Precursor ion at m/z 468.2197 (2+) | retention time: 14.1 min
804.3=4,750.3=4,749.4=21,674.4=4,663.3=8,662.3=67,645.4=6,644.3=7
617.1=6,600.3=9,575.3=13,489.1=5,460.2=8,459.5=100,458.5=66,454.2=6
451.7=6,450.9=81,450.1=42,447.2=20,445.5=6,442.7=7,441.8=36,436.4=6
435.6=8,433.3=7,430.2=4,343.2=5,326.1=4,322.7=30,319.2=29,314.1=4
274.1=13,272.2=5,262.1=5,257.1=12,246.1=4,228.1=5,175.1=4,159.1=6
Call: WSSQQGSR
Chance of being right: 99%
Other candidates: none close
Modifications: none
Chemical formula: C38H58N14O14
Theoretical neutral mass: 934.4257 Da
Mass error: -0.9 ppm
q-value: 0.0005
Interpreted peaks:
175.1 → y_1
246.1 → a_2
257.1 → b_2-NH3
262.1 → y_2
274.1 → b_2
319.2 → y_3
322.7 → y_6-H2O^2+
343.2 → b_3-H2O
430.2 → y_4-NH3
447.2 → y_4
459.5 → prec-H2O^2+
460.2 → prec-NH3^2+
489.1 → b_4
575.3 → y_5
600.3 → b_5-NH3
644.3 → y_6-H2O
662.3 → y_6
663.3 → y_6 13C
674.4 → b_6
749.4 → y_7
750.3 → y_7 13C

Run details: Digestion protease: trypsin. The measurements used LTQ Orbitrap Velos as the mass spectrometer and CID for fragmentation. Expect fragment mass errors of up to 0.5 m/z.